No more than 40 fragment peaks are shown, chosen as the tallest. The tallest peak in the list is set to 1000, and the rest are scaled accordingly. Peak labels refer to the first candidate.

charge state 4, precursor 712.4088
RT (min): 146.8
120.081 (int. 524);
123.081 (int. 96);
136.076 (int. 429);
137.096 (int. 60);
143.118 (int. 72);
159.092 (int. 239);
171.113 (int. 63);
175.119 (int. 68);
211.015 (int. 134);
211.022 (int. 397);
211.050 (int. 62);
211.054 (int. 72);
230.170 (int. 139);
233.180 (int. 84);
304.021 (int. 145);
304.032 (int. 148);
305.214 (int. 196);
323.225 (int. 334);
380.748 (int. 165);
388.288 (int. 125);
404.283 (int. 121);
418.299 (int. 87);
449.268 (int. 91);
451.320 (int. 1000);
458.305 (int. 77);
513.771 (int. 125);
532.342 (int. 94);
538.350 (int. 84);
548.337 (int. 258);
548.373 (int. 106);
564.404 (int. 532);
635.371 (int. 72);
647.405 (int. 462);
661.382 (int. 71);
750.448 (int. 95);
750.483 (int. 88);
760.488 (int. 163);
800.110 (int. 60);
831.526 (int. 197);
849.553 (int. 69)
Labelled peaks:
ion	m/z
y1	451.320
y2	564.404
y3	750.483
y4	849.553
b2	449.268
b3	548.337
b4	647.405
b5	760.488
b6	831.526
int(GL-28)	143.118
int(GL)	171.113
Imm-Y	136.076
Imm-W	159.092
intact tag	305.214
Best match: (tmtpro)-GSVVLAYSGGLDTSC(cam)ILVWLK(tmtpro) (confidence 90%)
Modifications: a TMTpro tag on the N-terminus, carbamidomethylation on C15 and a TMTpro tag on K21
Molecular formula: C118[13C]14H214N26[15N]4O36S
Calculated monoisotopic mass: 2845.5909 Da
Mass error: +5.3 ppm
Intensity explained: 52%
Bonds covered: 9 of 20
Source protein: Argininosuccinate synthase (Ass1, P09034)
Residues the ladder does not order: G1-S2, Y7-L17

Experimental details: The specimen is from Rattus norvegicus. Experimental condition: strain: Wistar (RjHan:WI), male; material: liver; fraction: 1. Protein digestion was performed with trypsin. Fragmentation was carried out by HCD, with Q Exactive HF as the instrument.